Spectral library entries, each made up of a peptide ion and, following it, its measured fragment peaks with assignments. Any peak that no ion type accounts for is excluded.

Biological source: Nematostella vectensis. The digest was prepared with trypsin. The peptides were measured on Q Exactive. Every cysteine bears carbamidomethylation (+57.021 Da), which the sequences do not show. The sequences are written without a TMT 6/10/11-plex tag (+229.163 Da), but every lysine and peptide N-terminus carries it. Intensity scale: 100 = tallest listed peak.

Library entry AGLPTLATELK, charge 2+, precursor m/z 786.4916
102.05	3	immonium E
181.10	3	internal PT-H2O
199.11	4	internal PT
230.17	97	intact tag
273.21	17	a1
294.18	3	internal LPT-H2O
301.21	24	b1
312.19	4	internal LPT
358.23	66	b2
376.27	47	y1
383.23	3	internal PTLA
443.32	66	a3
471.31	100	b3
489.36	30	y2
568.36	3	b4
618.40	13	y3
651.40	3	b5-H2O
669.41	14	b5
719.45	23	y4
754.50	7	a6
777.48	15	p-H2O^2
782.49	16	b6
790.48	26	y5
853.53	14	b7
903.57	13	y6
954.58	7	b8
1004.62	8	y7
1065.61	3	b9-H2O
1083.62	17	b9
1101.67	90	y8
1196.70	9	b10
1214.74	5	y9
1271.77	12	y10
Est. probability: 99%